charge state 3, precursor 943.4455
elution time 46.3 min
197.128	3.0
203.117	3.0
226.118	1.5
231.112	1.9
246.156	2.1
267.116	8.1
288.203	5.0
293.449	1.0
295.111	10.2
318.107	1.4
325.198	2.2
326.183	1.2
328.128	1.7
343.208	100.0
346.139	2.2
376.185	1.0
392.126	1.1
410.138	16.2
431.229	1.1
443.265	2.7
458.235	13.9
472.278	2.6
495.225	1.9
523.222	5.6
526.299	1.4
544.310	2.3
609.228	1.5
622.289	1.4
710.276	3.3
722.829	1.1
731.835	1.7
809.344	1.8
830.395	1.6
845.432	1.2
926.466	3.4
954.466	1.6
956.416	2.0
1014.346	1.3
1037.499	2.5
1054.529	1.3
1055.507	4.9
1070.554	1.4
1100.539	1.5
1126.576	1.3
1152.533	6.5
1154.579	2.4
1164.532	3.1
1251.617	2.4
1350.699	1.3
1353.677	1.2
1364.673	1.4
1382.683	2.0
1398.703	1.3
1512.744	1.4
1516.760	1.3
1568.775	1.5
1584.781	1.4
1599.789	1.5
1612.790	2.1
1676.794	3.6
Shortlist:
#1 M[Oxidation]FDLVEEQRPNSLTPVFVTC[Trioxidation]DPAR (probable)
Calculated mass: 2827.3157 Da
Precursor mass error: -0.4 ppm
Matched intensity: 78%
Protein match: Cytochrome c oxidase-like protein (CTHT_0014210, G0S1N2)
Protein positions: 165-188
Taxon: Chaetomium thermophilum
Measured neutral mass: 2827.315 Da
Order taken from the database: M1-F2, E6-R9, P10-S12, L13-T14, P15-V16, A23-R24
Labelled peaks: 197.13 internal PV; 231.11 b2-CH4SO; 246.16 y2; 267.12 a2; 295.11 b2; 325.20 y3-H2O; 326.18 y3-NH3; 343.21 y3; 346.14 b3-CH4SO; 376.19 internal FDL; 392.13 b3-H2O; 410.14 b3; 443.27 internal PVFV; 458.24 y4; 495.23 a4; 523.22 b4; 544.31 internal PVFVT; 609.23 y5; 622.29 b5; 710.28 y6; 722.83 b12-H2O^2+; 731.84 b12^2+; 809.34 y7; 956.42 y8; 1100.54 b9-CH4SO; 1152.53 y10; 1164.53 b9; 1612.79 b14-CH4SO; 1676.79 b14

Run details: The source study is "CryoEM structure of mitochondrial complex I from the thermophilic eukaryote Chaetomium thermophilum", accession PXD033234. Species: Thermochaetoides thermophila. Recorded for this sample: material: purified mitochondrial complex I. The proteins underwent trypsin digestion. Which instrument and fragmentation? Orbitrap Fusion Lumos and HCD.